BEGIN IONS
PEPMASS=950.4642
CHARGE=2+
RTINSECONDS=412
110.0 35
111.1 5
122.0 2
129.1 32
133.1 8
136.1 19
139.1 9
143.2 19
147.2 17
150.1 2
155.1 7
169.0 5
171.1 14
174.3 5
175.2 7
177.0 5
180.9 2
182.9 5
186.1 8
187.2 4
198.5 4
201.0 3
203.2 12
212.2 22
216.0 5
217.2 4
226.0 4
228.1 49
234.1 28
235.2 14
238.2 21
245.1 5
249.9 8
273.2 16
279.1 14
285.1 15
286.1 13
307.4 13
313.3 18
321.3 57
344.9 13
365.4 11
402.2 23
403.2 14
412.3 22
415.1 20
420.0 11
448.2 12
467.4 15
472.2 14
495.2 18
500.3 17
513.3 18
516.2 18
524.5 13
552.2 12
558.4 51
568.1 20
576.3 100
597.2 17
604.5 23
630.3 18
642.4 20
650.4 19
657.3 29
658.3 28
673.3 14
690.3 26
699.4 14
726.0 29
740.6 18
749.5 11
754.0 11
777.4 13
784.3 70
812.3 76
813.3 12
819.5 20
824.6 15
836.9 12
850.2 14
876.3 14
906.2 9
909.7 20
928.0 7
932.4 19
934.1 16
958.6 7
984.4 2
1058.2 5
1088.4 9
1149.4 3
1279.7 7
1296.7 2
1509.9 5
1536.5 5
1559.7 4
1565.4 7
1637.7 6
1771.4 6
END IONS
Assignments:
Imm-H: 110.0
y1-H2O+: 129.1
Imm-Y: 136.1
a2+: 143.2
y1+: 147.2
b2+: 171.1
b3+: 228.1
y2+: 234.1
a4+: 313.3
y3+: 321.3
b6-NH3+: 495.2
y6-H2O+: 558.4
y6+: 576.3
b7-H2O+: 657.3
y7-NH3+: 673.3
y7+: 690.3
b8+: 812.3
b8+ isotope: 813.3
y8+: 819.5
y16++: 836.9
y11+: 1088.4
a13+: 1296.7
y15+: 1559.7
Candidates, best first:
#1 GIGLGNYHPATENPGTSSK | almost certain, 99%
Modified residues: none; Chemical formula: C81H126N24O29; Precursor error: +0.8 ppm; Bond coverage: 10 of 18; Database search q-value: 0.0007

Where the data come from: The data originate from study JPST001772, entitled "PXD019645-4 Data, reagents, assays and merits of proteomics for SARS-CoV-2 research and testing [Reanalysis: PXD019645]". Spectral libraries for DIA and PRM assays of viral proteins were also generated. Proteolytic enzyme: trypsin. Acquisition was done on Orbitrap Fusion Lumos. MS2 resolution: low (0.5 m/z tolerance).